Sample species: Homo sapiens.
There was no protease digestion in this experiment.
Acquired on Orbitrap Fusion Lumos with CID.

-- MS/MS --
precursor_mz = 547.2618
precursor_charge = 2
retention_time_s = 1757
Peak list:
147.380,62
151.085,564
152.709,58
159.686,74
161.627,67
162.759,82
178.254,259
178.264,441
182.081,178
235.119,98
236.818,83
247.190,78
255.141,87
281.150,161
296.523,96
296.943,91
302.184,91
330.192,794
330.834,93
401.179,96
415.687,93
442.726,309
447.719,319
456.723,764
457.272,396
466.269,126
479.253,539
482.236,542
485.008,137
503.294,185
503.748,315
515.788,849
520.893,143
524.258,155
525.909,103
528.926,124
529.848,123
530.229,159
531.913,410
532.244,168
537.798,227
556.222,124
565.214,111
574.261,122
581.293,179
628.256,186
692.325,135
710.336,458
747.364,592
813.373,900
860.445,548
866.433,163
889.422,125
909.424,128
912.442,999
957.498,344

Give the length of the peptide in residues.
It has 10 residues.

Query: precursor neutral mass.
With 1.00728 as the proton mass, (m/z − 1.00728) × 2 = 1092.509 Da.

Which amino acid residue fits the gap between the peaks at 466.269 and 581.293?
Delta = 115.024; match: aspartate (D) (residue mass 115.027).

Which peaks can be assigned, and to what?
182.081 = y1, 281.150 = y2, 447.719 = b9-H2O++, 456.723 = b9++, 466.269 = y4, 503.748 = y9++, 581.293 = y5, 628.256 = b6, 692.325 = y6-H2O, 710.336 = y6, 813.373 = b8, 909.424 = y8, 912.442 = b9

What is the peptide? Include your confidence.
SPAQEDGKVY (confidence 0.99)

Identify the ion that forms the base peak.
Peak at m/z 912.442, assigned b9: the first 9 residues (SPAQEDGKV), charge 1+.

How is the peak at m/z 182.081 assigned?
m/z: 182.081 | Ion: y1 | Description: the last residue (Y), charge 1+